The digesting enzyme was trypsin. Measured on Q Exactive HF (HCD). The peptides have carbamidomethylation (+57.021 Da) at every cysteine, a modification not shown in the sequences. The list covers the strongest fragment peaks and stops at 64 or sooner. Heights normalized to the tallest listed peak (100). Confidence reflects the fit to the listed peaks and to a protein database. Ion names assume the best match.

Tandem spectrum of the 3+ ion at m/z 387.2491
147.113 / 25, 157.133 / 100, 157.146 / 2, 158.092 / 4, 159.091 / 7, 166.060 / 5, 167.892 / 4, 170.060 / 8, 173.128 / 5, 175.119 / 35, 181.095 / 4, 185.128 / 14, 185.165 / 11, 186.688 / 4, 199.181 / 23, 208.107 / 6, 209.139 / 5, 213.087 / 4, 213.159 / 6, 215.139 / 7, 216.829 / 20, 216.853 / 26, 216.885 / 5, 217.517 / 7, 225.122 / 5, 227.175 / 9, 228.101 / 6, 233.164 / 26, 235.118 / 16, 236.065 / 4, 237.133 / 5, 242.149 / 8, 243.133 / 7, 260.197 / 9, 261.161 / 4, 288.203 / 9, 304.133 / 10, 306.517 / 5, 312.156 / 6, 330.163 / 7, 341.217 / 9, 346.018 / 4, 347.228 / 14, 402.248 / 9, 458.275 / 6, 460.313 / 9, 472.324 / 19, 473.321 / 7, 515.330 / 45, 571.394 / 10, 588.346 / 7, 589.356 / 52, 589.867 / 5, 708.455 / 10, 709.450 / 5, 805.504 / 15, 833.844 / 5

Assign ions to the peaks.
175.12,y1 +R
288.20,y2 +I
472.32,y4 +IA
571.39,y5 +V
708.46,y6 +H
805.50,y7 +P
227.18,b2 +IL
158.09,y1-NH3
199.18,a2

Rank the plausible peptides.
ILQPHVIAIR
ID confidence: 99%

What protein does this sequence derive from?
Vacuolar protein sorting 13 homolog A (VPS13A, F1MM35), residues 2612 to 2621.

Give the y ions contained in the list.
y1, y2, y4, y5, y6 and y7.

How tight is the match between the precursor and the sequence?
Theoretical m/z = 387.2485, thus error = +1.5 ppm.

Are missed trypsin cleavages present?
No missed sites.